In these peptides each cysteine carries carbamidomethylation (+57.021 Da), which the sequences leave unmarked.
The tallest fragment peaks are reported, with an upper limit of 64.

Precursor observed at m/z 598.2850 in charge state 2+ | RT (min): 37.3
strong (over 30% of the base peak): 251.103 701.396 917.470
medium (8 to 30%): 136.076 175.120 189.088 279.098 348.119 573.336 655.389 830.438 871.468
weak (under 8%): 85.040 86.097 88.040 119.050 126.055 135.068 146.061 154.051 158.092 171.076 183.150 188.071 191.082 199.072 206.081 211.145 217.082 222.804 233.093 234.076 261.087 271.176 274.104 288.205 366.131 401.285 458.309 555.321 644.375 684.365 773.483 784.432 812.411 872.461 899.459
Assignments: 86.097 (immonium L/I), 88.040 (a1), 136.076 (immonium Y), 158.092 (y1-NH3), 175.120 (y1), 189.088 (SE-CO internal), 199.072 (SE-H2O internal), 217.082 (SE internal), 251.103 (a2), 261.087 (b2-H2O), 271.176 (y2-NH3), 274.104 (SEG internal), 279.098 (b2), 288.205 (y2), 348.119 (b3-H2O), 366.131 (b3), 401.285 (y3), 458.309 (y4), 555.321 (y5-H2O), 573.336 (y5), 644.375 (y6), 684.365 (y7-NH3), 701.396 (y7), 830.438 (y8), 899.459 (y9-H2O), 917.470 (y9)
Rank 1: DYSEGAS(+27.99)GLLR [0.90]
Error: +3.1 ppm
Measured neutral mass: 1194.555 Da

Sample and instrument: Digestion protease: trypsin. Frag. method: HCD.